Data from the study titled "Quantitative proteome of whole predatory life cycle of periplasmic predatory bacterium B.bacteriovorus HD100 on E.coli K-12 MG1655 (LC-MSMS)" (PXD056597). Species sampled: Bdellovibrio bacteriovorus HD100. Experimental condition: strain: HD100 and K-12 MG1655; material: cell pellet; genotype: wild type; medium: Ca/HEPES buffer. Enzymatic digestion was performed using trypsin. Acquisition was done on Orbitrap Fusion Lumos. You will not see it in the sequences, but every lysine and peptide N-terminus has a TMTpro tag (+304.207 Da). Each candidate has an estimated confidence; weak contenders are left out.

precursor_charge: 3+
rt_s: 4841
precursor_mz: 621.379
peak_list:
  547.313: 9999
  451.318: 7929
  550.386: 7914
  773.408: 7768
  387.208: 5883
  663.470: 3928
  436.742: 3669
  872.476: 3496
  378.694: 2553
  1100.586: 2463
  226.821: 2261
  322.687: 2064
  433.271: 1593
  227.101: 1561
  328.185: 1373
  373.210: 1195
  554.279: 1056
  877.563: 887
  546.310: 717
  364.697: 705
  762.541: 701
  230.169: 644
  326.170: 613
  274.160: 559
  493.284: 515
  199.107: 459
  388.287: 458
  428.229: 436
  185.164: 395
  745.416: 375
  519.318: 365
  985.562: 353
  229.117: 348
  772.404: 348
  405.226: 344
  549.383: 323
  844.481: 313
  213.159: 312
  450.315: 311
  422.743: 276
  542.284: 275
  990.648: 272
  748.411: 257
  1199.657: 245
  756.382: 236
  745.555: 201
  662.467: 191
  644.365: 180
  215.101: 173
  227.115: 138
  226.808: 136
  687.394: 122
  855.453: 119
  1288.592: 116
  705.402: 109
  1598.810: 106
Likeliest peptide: QNPEVLDVLVK
Match confidence: high, 99%
Elemental formula: C72[13C]14H146N16[15N]4O24
Intensity explained: 69%
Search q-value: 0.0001
Species: Bdellovibrio bacteriovorus
Peak labels:
451.318	y1
550.386	y2
663.470	y3
762.541	y4
877.563	y5
990.648	y6
433.271	b1
547.313	b2
644.365	b3
773.408	b4
872.476	b5
985.562	b6
1100.586	b7
1199.657	b8
756.382	b4-NH3
855.453	b5-NH3
519.318	a2
745.416	a4
844.481	a5
185.164	internal VL-CO
199.107	internal PE-CO
213.159	internal VL
215.101	internal DV
227.101	internal PE
229.117	internal EV
326.170	internal PEV
328.185	internal VLD
554.279	internal PEVLD